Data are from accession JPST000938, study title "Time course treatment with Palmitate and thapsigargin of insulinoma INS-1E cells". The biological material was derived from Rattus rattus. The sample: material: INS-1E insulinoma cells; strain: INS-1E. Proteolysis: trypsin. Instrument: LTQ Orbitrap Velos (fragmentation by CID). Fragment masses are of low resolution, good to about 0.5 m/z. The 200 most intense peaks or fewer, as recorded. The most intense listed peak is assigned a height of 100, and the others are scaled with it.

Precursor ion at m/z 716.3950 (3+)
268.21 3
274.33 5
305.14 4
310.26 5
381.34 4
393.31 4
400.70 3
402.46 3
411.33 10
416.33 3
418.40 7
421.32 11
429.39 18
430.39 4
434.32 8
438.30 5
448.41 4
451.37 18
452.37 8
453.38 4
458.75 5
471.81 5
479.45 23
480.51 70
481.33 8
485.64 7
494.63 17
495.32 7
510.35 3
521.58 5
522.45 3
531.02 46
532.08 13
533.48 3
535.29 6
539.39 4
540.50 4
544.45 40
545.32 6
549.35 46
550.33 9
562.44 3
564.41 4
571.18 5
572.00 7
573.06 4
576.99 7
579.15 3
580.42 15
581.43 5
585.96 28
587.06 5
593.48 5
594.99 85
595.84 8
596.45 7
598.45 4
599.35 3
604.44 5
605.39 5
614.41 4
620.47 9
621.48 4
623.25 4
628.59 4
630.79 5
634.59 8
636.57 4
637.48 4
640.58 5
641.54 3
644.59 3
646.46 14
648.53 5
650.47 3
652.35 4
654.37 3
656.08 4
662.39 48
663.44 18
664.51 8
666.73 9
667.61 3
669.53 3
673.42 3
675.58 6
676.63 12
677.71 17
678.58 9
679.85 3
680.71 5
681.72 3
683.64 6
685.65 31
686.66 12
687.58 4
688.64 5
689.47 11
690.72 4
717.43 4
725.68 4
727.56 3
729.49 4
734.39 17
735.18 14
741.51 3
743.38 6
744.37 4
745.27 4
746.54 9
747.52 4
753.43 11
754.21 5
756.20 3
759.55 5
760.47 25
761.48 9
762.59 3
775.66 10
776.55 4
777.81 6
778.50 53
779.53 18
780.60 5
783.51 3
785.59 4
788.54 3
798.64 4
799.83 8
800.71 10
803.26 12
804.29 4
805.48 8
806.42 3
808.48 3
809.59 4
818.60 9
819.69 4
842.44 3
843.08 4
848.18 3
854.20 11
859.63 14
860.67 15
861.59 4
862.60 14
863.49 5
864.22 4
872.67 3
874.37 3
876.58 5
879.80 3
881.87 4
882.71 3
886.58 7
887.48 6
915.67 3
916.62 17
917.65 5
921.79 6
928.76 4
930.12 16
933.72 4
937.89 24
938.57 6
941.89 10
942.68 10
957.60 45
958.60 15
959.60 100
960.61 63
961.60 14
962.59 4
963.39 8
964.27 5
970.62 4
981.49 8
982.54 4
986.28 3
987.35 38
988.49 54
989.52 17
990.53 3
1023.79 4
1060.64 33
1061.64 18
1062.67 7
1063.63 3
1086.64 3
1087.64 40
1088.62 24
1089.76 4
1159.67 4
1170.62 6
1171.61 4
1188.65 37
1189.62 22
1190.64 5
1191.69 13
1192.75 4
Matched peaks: {"274.33": "y2", "421.32": "y3", "434.32": "b1", "480.51": "y8(2+)", "531.02": "y9(2+)", "544.45": "b8(2+)", "549.35": "y4 or b2", "580.42": "y10(2+)", "585.96": "b9-18(2+)", "594.99": "b9(2+)", "620.47": "b3", "621.48": "b3+i", "634.59": "b10-18(2+)", "662.39": "y5", "663.44": "y5+i", "685.65": "y12(2+)", "760.47": "b5-18", "761.48": "b5-18+i", "778.50": "b5", "779.53": "b5+i", "862.60": "y7", "863.49": "y7+i", "937.89": "b15(2+)", "959.60": "y8", "960.61": "y8+i", "987.35": "b16(2+)", "988.49": "b7", "989.52": "b7+i", "1060.64": "y9", "1061.64": "y9+i", "1087.64": "b8", "1088.62": "b8+i", "1159.67": "y10", "1188.65": "b9", "1189.62": "b9+i"}
Call: [+304.2054]-EDAGTPLVTPSLLQM[+15.9949]VR
How sure: firm, 99%
Lower-ranked matches: none found
Mass error: +1.0 ppm
Explained intensity: 50%
Source protein: NHS like 3 (Nhsl3, A0A8I6B5N9)
Residues the ladder does not order: D2-A3, G4-T5, P6-L7, S11-L12, L13-Q14